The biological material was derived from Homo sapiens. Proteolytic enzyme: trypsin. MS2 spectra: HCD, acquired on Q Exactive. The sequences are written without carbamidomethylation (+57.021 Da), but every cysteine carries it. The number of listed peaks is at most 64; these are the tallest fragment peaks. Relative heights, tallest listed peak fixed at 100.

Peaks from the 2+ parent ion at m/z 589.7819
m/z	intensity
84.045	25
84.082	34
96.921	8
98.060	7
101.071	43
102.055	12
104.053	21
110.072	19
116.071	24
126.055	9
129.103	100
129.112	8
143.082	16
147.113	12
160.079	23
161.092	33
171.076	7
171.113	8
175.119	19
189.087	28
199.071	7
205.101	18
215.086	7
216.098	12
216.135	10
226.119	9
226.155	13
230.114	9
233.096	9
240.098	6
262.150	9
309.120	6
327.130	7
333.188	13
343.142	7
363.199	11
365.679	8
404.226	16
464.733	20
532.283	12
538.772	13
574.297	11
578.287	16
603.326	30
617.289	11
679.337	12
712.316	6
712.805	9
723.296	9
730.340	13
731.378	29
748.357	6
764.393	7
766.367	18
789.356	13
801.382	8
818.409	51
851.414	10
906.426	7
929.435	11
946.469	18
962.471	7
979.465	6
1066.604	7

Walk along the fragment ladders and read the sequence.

With a charge of 2+, the precursor at m/z 589.7819 amounts to 1177.549 Da as a neutral molecule.

Reading the y ions from the C-terminus, with water plus a proton (19.018) as the start:
y1 175.119: +156.101 = R
y2 262.150: +87.031 = S
y3 333.188: +71.038 = A
y4 404.226: +71.038 = A
y5 532.283: +128.057 = Q
y6 603.326: +71.043 = A
y7 731.378: +128.052 = Q
y8 818.409: +87.031 = S
y9 946.469: +128.060 = Q
Remaining mass between the last y ion and MH+: 232.09 = maybe M + T; order not shown

Sequence with mass gaps: [232.09 Da]QSQAQAASR.

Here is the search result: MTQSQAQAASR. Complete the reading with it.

MT weighs 232.088, for the gap of 232.09.
Calculated mass 1177.551 Da; observed 1177.549 Da.

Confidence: firm, 99%
Matched peaks: immonium Q-17 at 84.05, immonium Q at 101.07, immonium M at 104.05, y1 at 175.12, a2 at 205.10, b2-18 at 215.09, AAS internal at 230.11, b2 at 233.10, y2 at 262.15, y3 at 333.19, b3-18 at 343.14, y4 at 404.23, y9-18^2 at 464.73, y5 at 532.28, y6 at 603.33, y7 at 731.38, y8-17 at 801.38, y8 at 818.41, y9-17 at 929.44, y9 at 946.47